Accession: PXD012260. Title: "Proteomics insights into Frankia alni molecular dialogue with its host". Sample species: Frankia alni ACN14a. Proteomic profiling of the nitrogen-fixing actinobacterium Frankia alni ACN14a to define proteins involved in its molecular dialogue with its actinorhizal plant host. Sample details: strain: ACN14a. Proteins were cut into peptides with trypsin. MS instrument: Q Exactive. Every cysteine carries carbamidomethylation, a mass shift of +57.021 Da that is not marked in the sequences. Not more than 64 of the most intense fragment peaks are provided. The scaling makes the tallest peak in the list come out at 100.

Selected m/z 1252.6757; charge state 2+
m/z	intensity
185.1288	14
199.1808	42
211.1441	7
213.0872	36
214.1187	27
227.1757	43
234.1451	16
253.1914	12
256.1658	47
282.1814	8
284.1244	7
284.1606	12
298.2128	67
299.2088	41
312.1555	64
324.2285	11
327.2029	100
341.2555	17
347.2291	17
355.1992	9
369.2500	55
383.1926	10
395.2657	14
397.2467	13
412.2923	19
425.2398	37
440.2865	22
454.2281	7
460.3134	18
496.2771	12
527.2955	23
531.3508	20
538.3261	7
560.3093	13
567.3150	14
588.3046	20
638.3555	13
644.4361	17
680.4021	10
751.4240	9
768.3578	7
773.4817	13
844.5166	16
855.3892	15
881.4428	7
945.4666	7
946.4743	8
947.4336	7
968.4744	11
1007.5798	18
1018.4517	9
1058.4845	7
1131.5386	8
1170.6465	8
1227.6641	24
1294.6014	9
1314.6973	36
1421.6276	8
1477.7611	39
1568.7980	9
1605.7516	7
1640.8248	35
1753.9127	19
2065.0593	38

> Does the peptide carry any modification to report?
No, none to report.

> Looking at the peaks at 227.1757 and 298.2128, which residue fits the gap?
The gap amounts to 71.0371; the matching residue is alanine (A) at residue mass 71.0371.

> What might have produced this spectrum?
1. IIAAAPDVLYYSGYYAELALLSK | very high, 99%

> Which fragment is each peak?
185.1288 internal IA; 199.1808 a2; 213.0872 internal PD; 214.1187 internal AAA; 227.1757 b2; 234.1451 y2; 256.1658 internal IAA; 284.1244 internal APD; 298.2128 b3; 312.1555 internal PDV; 327.2029 internal IAAA; 341.2555 a4; 347.2291 y3; 369.2500 b4; 383.1926 internal APDV; 412.2923 a5; 425.2398 internal PDVL; 440.2865 b5; 460.3134 y4; 531.3508 y5; 588.3046 internal PDVLY; 644.4361 y6; 773.4817 y7; 844.5166 y8; 1007.5798 y9; 1170.6465 y10; 1227.6641 y11; 1314.6973 y12; 1477.7611 y13; 1640.8248 y14; 1753.9127 y15; 2065.0593 y18